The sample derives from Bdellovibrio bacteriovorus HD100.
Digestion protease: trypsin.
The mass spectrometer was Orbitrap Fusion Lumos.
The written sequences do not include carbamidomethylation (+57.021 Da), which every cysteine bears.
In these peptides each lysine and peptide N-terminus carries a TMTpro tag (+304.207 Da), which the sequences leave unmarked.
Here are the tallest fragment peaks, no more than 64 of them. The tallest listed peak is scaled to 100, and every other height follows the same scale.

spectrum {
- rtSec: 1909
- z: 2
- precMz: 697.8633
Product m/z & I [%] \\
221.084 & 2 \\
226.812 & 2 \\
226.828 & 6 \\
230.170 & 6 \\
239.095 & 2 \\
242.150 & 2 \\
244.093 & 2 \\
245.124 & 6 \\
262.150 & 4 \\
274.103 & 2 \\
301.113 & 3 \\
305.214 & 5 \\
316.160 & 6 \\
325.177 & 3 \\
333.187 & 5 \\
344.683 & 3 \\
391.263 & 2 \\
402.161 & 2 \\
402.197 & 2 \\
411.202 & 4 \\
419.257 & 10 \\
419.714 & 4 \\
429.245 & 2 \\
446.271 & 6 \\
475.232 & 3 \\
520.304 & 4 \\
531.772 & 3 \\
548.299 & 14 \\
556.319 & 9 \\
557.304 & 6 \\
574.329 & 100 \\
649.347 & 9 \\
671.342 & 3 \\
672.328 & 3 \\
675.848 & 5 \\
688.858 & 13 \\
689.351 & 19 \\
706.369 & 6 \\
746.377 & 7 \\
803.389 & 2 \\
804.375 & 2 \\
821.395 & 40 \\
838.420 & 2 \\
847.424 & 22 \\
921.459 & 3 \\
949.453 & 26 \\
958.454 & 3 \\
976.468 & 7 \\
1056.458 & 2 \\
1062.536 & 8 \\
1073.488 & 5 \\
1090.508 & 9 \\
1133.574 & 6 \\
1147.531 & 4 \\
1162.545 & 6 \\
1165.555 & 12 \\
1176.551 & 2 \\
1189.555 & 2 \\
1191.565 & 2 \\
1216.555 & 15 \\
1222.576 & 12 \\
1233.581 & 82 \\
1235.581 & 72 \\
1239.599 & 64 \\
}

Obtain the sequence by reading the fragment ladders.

With m/z 697.8633 and charge 2+, the precursor has a neutral mass of 1393.712 Da.

The y ions, taken from the C-terminus, build up from water plus a proton (19.018):
y2 262.150: +243.132 = a mass that would fit R + S
y3 333.187: +71.037 = A
y4 446.271: +113.084 = L/I
y5 574.329: +128.058 = Q
y6 689.351: +115.022 = D
y7 746.377: +57.026 = G
y8 847.424: +101.047 = T
y9 976.468: +129.044 = E
MH+ - last y ion: 418.25 = N with the terminal +304.21

b series | from N-terminus | start H+ (1.007):
b1 419.257: +418.250 = N with the terminal +304.21
b2 548.299: +129.042 = E
b3 649.347: +101.048 = T
b4 706.369: +57.022 = G
b5 821.395: +115.026 = D
b6 949.453: +128.058 = Q
b7 1062.536: +113.083 = L/I
b8 1133.574: +71.038 = A
From the end of the b ladder to the whole peptide (MH+, less water): 243.13 = a mass that would fit R + S

Result: NETGDQLA{243.132}, incomplete where a mass is shown. Mass does not tell L from I, so L stands for either.

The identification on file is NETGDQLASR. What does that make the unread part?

- SR: calculated 243.133, observed 243.132
Whole peptide: calculated 1393.712 Da, measured 1393.712.

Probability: 0.99
Ions assigned: 242.15 (internal QL); 244.09 (internal DQ); 245.12 (y2-17); 262.15 (y2); 274.10 (internal TGD); 301.11 (internal GDQ); 305.21 (intact tag); 316.16 (y3-17); 333.19 (y3); 391.26 (a1); 402.16 (internal TGDQ); 419.26 (b1); 429.25 (y4-17); 446.27 (y4); 520.30 (a2); 548.30 (b2); 556.32 (y5-18); 557.30 (y5-17); 574.33 (y5); 649.35 (b3); 671.34 (y6-18); 672.33 (y6-17); 688.86 (precursor-18^2); 689.35 (y6); 706.37 (b4); 746.38 (y7); 803.39 (b5-18); 804.38 (b5-17); 821.40 (b5); 847.42 (y8); 921.46 (a6); 949.45 (b6); 958.45 (y9-18); 976.47 (y9); 1062.54 (b7); 1133.57 (b8)